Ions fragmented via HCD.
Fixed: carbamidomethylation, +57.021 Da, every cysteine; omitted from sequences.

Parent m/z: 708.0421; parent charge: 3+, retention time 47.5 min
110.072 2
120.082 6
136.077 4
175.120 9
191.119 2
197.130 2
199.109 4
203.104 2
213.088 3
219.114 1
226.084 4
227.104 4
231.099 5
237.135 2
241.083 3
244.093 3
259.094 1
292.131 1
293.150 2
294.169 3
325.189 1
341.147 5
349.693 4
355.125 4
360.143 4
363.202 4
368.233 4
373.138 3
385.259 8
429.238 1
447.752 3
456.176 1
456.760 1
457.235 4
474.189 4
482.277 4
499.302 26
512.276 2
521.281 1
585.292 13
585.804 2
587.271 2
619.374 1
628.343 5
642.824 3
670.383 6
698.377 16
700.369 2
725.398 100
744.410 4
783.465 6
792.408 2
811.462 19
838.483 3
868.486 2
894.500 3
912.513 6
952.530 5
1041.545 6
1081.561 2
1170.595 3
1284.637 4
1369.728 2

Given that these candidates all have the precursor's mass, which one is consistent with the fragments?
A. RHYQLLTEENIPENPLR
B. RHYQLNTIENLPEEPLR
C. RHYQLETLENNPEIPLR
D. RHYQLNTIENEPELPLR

The answer is A.

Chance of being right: 0.99
Assigned peaks: imm. H 110.072 | imm. Y 136.077 | y1 175.120 | internal PE-CO 199.109 | internal TE-CO 203.104 | internal TE-H2O 213.088 | internal EN-H2O 226.084 | internal PE 227.104 | internal TE 231.099 | internal EE-H2O 241.083 | internal EN 244.093 | internal EE 259.094 | internal YQ 292.131 | b4(2+) 293.150 | b2 294.169 | internal NIP 325.189 | internal PEN 341.147 | b5(2+) 349.693 | internal EEN-H2O 355.125 | internal TEE 360.143 | y6(2+) 363.202 | y3-NH3 368.233 | internal EEN 373.138 | y3 385.259 | a3 429.238 | b7-H2O(2+) 447.752 | b7(2+) 456.760 | b3 457.235 | internal TEEN 474.189 | y4-NH3 482.277 | y4 499.302 | b8-H2O(2+) 512.276 | b8(2+) 521.281 | b4 585.292 | b9(2+) 585.804 | y5 628.343 | b10(2+) 642.824 | a5 670.383 | b5 698.377 | y6 725.398 | a6 783.465 | b6 811.462 | y7 838.483 | b7-H2O 894.500 | b7 912.513 | y8 952.530 | b8 1041.545 | y9 1081.561 | b9 1170.595 | b10 1284.637